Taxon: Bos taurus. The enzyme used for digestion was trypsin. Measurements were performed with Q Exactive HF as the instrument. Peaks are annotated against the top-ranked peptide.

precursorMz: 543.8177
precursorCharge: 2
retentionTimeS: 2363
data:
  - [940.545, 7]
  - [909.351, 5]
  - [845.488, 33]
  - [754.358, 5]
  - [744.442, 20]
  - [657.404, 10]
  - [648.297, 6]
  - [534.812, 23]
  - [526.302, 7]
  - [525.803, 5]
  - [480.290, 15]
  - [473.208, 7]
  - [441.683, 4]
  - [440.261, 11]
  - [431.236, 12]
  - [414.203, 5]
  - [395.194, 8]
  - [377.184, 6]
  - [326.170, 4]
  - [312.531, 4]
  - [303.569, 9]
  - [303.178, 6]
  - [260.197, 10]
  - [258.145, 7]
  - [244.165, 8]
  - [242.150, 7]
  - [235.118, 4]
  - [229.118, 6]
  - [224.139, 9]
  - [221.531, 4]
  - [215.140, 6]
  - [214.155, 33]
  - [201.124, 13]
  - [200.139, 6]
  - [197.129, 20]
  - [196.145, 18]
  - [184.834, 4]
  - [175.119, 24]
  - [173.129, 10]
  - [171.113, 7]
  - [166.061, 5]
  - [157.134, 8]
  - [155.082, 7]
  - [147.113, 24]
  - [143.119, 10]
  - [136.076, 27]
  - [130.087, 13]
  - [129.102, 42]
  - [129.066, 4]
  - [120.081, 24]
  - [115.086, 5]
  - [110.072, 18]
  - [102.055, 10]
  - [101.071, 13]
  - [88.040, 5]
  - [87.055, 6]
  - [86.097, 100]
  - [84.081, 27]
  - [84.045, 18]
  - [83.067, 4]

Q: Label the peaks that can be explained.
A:
ion	m/z
y1+	175.119
y2+	303.178
y3+	431.236
y5+	657.404
y6+	744.442
y7+	845.488
b2+	242.150
b2-H2O+	224.139
b3-NH3+	326.170
a1+	101.071
a2+	214.155
p-H2O++	534.812
immonium Q-NH3	84.045
immonium L/I	86.097

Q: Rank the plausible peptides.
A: QITSILQQR - secure, 99%

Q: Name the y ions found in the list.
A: y1, y2, y3, y5, y6 and y7.

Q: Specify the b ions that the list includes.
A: b2.